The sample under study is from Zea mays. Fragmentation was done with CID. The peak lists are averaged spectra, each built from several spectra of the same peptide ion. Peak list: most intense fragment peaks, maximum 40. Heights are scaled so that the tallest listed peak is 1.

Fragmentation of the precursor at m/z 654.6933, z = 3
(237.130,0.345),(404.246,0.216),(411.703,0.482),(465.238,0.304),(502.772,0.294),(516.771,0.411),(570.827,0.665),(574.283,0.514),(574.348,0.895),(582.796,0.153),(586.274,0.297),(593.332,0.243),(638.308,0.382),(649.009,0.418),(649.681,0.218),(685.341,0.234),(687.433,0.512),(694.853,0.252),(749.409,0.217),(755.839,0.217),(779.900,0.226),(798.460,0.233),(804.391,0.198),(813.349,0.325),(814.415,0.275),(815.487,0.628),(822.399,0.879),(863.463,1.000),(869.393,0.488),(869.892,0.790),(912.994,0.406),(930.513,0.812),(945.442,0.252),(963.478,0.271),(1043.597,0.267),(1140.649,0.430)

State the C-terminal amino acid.
That is lysine (K).

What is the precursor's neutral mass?
Subtract 1.00728 from the m/z and multiply the result by 3: 1961.058 Da.

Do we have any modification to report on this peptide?
No modification to report.

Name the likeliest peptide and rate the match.
HVIDKNDPLDQLGLSLGK
Certainty: confident

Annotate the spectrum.
237.13 b2, 404.25 y4, 411.70 b7^2, 465.24 b4, 516.77 b9^2, 570.83 y11^2, 574.28 b10^2, 574.35 y6, 593.33 b5, 638.31 b11^2, 649.01 parent-NH3^3, 687.43 y7, 694.85 b12^2, 749.41 y14^2, 779.90 b14^2, 798.46 y8-NH3, 804.39 b7-H2O, 814.42 b15-H2O^2, 815.49 y8, 822.40 b7, 863.46 y16^2, 912.99 y17^2, 930.51 y9, 1043.60 y10, 1140.65 y11

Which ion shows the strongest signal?
The signal at m/z 863.463 corresponds to y16^2, namely the last 16 residues (IDKNDPLDQLGLSLGK), charge 2+.